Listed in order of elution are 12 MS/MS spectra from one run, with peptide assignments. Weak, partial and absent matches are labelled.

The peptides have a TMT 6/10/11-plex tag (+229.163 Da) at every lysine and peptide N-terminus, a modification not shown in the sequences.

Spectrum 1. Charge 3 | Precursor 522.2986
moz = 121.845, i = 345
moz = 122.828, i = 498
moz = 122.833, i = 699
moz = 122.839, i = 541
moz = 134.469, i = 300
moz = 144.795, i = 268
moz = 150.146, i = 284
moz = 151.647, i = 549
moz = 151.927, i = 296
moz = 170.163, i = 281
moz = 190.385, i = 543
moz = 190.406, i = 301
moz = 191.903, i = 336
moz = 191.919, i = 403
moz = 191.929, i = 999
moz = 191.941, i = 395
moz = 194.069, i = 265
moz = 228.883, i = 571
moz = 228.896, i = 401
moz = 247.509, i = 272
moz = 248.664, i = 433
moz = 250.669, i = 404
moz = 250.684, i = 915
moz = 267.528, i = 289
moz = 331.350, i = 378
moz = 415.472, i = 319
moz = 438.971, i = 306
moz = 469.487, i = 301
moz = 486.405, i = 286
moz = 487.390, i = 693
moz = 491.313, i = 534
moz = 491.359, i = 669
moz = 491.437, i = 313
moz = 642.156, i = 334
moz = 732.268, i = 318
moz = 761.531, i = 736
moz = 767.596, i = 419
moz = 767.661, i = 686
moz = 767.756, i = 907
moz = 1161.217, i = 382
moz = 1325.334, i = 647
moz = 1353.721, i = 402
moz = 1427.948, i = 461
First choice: not identified

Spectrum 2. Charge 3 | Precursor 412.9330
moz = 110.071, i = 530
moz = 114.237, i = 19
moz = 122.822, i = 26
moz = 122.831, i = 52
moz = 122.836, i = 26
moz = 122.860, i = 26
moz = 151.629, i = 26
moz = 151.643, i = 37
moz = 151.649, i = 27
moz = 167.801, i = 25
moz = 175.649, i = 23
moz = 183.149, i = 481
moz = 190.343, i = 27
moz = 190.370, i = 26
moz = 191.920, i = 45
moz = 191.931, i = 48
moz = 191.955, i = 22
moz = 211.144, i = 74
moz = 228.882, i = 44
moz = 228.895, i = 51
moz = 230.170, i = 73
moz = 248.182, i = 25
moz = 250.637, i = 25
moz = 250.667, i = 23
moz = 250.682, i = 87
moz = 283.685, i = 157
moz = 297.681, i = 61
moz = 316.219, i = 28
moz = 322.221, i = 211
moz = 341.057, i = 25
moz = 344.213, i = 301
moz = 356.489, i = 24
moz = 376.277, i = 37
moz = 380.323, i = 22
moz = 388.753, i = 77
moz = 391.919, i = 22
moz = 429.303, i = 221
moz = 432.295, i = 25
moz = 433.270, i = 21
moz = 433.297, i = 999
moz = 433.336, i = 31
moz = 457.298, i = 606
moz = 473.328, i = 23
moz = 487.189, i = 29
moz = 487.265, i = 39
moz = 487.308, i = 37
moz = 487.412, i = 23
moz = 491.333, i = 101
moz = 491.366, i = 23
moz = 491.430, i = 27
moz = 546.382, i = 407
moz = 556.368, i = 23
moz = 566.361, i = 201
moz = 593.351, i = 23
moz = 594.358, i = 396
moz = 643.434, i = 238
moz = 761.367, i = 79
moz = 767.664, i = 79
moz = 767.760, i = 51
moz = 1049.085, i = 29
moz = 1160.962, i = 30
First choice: NLHPIGK - fairly high
Modified residues: only the fixed ones
Chemical formula: C51[13C]8H99N13[15N]2O13
Bond coverage: 6 of 6
Fragment annotation: 376.277: y1 +K, 433.297: y2 +G, 546.382: y3 +I, 643.434: y4 +P, 322.221: y4++, 344.213: b1 +N, 457.298: b2 +L, 594.358: b3 +H, 297.681: b3++, 316.219: a1, 429.303: a2, 566.361: a3, 183.149: PI-CO internal, 211.144: PI internal, 110.071: imm. H, 230.170: intact tag

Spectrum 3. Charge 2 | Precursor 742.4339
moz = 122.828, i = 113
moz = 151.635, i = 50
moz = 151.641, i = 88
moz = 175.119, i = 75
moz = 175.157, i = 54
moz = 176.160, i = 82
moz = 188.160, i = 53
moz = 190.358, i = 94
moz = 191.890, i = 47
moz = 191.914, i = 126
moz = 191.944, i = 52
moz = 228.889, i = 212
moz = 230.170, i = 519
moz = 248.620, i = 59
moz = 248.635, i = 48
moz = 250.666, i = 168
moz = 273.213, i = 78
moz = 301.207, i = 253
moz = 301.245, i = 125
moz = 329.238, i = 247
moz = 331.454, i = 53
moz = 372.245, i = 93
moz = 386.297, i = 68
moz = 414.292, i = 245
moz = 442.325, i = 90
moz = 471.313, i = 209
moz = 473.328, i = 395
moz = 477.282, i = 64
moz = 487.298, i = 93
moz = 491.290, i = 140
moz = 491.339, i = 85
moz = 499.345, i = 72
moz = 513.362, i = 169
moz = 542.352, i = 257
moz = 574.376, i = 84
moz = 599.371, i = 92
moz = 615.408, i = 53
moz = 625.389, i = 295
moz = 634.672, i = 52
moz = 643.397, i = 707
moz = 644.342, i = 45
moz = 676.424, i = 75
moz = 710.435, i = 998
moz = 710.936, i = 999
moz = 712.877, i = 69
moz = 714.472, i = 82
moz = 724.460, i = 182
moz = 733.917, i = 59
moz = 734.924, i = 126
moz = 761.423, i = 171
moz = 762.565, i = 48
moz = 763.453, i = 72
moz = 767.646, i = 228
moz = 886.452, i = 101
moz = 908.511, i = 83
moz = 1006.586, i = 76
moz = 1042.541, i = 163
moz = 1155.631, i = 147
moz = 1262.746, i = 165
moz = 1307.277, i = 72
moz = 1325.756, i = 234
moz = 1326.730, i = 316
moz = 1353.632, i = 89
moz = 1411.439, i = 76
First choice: VIGVGGAGGNAINR - medium / AIVYSM[Oxidation]TPK - very low
The fragments do not clearly separate these candidates.
Fragment annotation (first sequence): 175.119: y1 +R, 644.342: y6, 886.452: y10, 1042.541: y12 +GV, 1155.631: y13 +I, 329.238: b1 +V, 442.325: b2 +I, 499.345: b3 +G, 301.245: a1, 733.917: precursor-NH3++, 230.170: intact tag

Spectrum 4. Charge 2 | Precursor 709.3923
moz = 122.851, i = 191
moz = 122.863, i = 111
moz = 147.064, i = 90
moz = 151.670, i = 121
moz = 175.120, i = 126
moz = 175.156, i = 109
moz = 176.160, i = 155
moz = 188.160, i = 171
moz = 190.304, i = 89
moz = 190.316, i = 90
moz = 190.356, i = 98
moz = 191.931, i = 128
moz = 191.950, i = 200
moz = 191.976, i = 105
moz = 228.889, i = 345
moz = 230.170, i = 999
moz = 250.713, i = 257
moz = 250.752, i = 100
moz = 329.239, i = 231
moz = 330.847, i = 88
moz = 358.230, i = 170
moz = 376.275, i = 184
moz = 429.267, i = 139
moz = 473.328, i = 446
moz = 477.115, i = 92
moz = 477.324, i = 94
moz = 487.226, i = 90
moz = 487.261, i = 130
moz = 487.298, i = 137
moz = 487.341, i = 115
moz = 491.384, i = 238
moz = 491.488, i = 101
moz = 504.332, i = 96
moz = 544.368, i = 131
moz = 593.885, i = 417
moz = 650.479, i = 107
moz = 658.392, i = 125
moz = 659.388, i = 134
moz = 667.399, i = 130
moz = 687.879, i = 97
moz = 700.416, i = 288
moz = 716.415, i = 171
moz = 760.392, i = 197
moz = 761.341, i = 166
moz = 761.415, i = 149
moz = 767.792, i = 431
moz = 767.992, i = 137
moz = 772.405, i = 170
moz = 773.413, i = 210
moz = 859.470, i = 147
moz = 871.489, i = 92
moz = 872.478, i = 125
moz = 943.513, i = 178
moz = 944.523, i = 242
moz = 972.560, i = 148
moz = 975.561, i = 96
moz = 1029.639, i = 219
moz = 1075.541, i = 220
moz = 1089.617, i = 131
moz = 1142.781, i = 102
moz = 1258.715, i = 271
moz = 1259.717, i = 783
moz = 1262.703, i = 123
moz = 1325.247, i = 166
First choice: ITVDSNIPSSR - low
Fragment annotation: 175.120: y1 +R, 760.392: y7, 1075.541: y10 +TVD, 658.392: b4, 859.470: b6 +SN, 972.560: b7 +I, 230.170: intact tag

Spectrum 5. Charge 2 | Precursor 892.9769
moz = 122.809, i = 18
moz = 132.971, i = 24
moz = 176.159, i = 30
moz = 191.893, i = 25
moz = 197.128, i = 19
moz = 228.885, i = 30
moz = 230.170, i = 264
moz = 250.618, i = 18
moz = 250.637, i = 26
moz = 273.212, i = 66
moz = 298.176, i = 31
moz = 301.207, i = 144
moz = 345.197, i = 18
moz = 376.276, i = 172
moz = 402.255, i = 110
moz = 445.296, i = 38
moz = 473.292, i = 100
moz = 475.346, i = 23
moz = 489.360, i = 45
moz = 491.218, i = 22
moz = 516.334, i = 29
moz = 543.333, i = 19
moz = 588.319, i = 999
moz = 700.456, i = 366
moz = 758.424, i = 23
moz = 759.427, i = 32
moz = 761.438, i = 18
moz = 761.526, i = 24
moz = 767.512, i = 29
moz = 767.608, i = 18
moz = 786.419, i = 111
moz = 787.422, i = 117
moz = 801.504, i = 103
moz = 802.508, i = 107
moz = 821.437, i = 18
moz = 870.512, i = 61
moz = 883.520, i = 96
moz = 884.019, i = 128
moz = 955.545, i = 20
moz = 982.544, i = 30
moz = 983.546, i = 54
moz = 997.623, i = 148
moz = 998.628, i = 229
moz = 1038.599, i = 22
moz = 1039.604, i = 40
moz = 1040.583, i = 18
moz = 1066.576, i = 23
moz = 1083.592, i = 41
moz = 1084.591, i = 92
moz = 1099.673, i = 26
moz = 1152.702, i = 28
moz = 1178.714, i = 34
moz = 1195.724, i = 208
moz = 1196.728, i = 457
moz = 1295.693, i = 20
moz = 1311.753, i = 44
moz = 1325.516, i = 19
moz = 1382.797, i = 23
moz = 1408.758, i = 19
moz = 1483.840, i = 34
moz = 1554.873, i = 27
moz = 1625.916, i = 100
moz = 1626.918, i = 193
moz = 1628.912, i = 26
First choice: unknown

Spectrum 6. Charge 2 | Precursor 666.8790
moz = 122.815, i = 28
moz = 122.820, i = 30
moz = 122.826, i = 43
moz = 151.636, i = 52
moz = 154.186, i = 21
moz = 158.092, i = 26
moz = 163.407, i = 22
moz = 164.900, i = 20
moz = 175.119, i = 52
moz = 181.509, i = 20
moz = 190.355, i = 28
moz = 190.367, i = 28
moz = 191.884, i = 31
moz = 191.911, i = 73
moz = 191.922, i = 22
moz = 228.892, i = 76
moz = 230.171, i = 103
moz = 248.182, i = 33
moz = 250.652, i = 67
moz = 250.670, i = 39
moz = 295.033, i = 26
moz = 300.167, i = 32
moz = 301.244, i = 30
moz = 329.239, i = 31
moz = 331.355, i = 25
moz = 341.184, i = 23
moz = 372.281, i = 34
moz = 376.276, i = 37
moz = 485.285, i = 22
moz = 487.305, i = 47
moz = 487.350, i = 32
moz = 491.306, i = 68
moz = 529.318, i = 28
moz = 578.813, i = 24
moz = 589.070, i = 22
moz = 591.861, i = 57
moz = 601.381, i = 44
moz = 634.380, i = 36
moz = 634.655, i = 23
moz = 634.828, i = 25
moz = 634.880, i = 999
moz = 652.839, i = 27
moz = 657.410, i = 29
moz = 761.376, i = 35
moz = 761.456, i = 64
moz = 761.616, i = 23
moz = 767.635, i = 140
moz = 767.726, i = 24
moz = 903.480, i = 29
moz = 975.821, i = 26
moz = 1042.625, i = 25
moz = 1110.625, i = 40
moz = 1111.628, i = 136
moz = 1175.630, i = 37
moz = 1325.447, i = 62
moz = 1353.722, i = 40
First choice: GLEM[Oxidation]GLGIAAR - medium
Fragment annotation: 175.119: y1 +R, 657.410: y7, 529.318: b3 +GLE, 903.480: b7, 158.092: y1-NH3, 300.167: y3-NH3, 372.281: a2, 634.880: precursor-CH4SO++, 230.171: intact tag

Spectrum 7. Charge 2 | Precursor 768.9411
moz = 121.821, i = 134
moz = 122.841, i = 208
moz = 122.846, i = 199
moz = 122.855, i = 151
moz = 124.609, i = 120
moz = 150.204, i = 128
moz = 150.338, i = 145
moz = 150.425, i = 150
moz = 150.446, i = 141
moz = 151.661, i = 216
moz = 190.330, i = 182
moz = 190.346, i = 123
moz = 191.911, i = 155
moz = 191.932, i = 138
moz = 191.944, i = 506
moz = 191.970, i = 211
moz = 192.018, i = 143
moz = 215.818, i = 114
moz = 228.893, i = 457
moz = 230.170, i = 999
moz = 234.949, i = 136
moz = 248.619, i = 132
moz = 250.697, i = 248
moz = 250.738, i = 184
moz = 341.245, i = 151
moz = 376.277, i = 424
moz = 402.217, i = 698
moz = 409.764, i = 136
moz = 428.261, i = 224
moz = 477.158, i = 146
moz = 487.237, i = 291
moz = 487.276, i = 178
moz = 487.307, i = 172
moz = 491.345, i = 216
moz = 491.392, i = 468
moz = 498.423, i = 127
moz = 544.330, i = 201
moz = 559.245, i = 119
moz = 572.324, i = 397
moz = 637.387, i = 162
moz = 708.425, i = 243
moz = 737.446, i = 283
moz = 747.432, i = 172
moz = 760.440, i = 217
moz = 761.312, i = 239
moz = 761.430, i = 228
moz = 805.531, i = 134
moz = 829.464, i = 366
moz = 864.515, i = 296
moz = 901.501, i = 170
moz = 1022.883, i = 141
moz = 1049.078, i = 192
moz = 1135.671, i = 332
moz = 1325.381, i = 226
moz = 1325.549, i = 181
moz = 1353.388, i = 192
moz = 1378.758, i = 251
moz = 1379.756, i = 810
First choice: GDGITGVAFNK - medium
Fragment annotation: 376.277: y1 +K, 637.387: y3 +FN, 708.425: y4 +A, 864.515: y6 +GV, 1135.671: y9 +GIT, 402.217: b2 +GD, 572.324: b4 +GI, 829.464: b7 +TGV, 544.330: a4, 760.440: precursor-NH3++, 230.170: intact tag

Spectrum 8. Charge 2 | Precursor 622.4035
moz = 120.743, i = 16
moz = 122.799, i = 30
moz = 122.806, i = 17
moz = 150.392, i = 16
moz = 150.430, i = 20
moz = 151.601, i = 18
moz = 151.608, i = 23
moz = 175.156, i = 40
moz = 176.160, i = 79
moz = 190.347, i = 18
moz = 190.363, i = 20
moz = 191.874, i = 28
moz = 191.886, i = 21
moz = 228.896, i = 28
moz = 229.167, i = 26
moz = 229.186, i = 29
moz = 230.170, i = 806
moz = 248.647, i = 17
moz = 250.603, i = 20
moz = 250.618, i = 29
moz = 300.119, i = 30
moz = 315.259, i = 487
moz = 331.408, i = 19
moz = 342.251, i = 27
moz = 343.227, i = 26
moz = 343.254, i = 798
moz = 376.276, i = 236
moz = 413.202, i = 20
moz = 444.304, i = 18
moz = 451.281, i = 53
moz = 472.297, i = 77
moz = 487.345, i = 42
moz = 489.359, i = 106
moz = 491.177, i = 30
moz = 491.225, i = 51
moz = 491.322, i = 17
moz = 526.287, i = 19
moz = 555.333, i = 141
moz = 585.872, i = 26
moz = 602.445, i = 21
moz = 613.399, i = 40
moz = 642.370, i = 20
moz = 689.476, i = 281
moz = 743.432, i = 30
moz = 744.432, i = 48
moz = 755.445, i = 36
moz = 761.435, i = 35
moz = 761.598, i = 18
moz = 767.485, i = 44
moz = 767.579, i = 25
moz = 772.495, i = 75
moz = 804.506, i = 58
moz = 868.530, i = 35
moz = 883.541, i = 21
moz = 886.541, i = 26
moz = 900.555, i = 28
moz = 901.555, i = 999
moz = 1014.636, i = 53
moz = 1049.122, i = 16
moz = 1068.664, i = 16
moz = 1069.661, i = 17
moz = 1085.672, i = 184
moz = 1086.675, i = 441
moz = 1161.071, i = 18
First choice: IPDSLLK - fairly high
Modified residues: only the fixed ones
Chemical formula: C52[13C]8H104N10[15N]2O15
Bond coverage: 6 of 6
Fragment annotation: 376.276: y1 +K, 489.359: y2 +L, 602.445: y3 +L, 689.476: y4 +S, 804.506: y5 +D, 901.555: y6 +P, 451.281: y6++, 343.254: b1 +I, 555.333: b3 +PD, 642.370: b4 +S, 755.445: b5 +L, 868.530: b6 +L, 883.541: y6-H2O, 315.259: a1, 613.399: precursor-H2O++, 300.119: PDS internal, 413.202: PDSL internal, 526.287: PDSLL internal, 230.170: intact tag

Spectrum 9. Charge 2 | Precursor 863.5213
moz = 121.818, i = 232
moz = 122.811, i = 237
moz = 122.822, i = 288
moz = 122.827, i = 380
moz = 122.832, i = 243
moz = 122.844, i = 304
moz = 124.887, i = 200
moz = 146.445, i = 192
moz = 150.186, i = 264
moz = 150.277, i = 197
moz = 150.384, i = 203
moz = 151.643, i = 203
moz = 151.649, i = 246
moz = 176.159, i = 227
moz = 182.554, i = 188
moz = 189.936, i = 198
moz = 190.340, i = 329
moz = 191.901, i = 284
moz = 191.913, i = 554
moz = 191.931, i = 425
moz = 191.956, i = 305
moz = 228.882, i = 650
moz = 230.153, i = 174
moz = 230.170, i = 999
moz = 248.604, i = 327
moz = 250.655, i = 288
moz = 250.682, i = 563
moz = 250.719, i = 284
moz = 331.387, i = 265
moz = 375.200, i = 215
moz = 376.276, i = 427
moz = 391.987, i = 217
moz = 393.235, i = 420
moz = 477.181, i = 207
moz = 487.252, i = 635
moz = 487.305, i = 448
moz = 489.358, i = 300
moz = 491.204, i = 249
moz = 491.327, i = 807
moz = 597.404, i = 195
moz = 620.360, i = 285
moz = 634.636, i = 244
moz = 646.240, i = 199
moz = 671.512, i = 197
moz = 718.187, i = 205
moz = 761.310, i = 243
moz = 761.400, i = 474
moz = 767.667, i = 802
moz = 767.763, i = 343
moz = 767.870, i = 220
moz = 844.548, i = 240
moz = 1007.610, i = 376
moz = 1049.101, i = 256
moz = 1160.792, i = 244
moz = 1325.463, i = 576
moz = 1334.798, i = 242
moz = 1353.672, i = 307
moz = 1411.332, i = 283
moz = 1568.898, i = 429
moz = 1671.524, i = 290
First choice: YVQVYNQILK - medium
Fragment annotation: 376.276: y1 +K, 489.358: y2 +L, 844.548: y5 +NQI, 1007.610: y6 +Y, 393.235: b1 +Y, 620.360: b3 +VQ, 230.170: intact tag

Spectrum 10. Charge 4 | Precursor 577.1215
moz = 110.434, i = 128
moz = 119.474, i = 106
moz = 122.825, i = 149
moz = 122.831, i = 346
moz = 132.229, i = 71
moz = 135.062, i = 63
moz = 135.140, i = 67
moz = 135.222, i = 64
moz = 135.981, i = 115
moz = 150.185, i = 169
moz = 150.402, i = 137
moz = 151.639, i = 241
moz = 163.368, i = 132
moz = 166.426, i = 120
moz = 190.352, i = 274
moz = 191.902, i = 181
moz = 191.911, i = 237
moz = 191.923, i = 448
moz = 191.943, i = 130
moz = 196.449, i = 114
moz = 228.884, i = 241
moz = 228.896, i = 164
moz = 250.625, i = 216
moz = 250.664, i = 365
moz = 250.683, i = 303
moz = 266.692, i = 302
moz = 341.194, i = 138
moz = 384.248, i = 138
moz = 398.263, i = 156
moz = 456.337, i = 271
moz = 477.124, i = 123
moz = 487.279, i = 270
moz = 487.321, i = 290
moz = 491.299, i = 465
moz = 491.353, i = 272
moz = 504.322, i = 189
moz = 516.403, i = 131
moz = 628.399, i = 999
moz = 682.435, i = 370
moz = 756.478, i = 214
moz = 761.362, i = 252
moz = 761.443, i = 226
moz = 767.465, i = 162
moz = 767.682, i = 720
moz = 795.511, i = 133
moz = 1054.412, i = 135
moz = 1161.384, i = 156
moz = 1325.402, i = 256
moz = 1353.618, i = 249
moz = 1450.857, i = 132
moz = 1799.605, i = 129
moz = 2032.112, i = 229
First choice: LIPELAALPPKGDKR - low
Fragment annotation: 266.692: y2++ +KR, 628.399: y7++, 504.322: y10+++ +AAL, 456.337: b2 +LI, 682.435: b4 +PE, 795.511: b5 +L

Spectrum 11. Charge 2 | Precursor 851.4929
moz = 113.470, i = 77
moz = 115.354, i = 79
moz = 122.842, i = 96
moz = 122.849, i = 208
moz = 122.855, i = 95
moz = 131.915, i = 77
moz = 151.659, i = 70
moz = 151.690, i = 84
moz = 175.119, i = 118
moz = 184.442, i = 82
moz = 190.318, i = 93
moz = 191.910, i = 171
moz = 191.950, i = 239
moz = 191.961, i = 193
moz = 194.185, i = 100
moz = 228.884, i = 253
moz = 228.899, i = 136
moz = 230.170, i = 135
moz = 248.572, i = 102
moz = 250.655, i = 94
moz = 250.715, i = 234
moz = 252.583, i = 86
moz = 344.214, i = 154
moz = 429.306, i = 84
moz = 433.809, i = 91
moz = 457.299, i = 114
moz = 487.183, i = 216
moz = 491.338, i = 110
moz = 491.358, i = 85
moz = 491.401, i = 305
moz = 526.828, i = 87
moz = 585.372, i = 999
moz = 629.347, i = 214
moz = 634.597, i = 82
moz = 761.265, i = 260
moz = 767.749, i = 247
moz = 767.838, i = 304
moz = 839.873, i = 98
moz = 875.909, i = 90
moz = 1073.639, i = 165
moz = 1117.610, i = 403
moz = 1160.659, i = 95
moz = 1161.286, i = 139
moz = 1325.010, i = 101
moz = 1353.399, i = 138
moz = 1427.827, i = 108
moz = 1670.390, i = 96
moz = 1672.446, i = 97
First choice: NIGDLFIDPLTVR - medium
Fragment annotation: 175.119: y1 +R, 585.372: y5, 1073.639: y9, 344.214: b1 +N, 457.299: b2 +I, 629.347: b4 +GD, 1117.610: b8, 429.306: a2, 230.170: intact tag

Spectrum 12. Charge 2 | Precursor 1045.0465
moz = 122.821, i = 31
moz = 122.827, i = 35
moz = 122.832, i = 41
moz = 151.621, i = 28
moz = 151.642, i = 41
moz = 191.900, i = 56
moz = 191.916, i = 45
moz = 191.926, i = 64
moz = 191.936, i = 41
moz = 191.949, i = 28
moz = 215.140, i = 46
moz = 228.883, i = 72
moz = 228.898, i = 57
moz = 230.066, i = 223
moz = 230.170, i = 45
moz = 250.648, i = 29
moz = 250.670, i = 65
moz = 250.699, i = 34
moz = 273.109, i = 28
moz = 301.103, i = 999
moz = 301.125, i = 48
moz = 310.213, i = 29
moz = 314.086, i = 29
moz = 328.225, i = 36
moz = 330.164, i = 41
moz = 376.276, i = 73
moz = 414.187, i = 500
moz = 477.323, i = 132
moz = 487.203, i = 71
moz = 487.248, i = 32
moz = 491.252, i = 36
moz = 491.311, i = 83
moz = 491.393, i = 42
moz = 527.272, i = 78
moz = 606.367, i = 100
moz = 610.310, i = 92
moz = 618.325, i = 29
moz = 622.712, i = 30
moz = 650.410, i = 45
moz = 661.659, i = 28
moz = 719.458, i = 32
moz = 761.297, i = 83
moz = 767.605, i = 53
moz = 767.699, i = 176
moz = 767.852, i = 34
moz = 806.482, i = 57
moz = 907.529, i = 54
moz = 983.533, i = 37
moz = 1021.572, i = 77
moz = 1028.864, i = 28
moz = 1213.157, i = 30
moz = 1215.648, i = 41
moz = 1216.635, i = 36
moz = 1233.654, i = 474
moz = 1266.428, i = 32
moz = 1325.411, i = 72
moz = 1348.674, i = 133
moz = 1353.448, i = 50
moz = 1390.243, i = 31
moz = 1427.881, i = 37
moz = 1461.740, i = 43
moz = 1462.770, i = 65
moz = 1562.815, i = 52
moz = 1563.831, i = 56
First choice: unknown

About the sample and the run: The sample derives from Lacticaseibacillus rhamnosus. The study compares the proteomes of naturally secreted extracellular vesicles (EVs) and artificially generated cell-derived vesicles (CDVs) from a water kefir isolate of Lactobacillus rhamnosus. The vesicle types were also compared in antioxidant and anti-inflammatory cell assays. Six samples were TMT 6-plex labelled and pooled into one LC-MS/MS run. Vesicles lysed in 8 M urea, reduced with DTT, alkylated with iodoacetamide, trypsin digested, C18 desalted, TMT 6-plex labelled and pooled; nano-LC on PepMap C18 50 cm, 180 min gradient, Orbitrap Exploris 480. Digested with trypsin. The fragments were produced by HCD.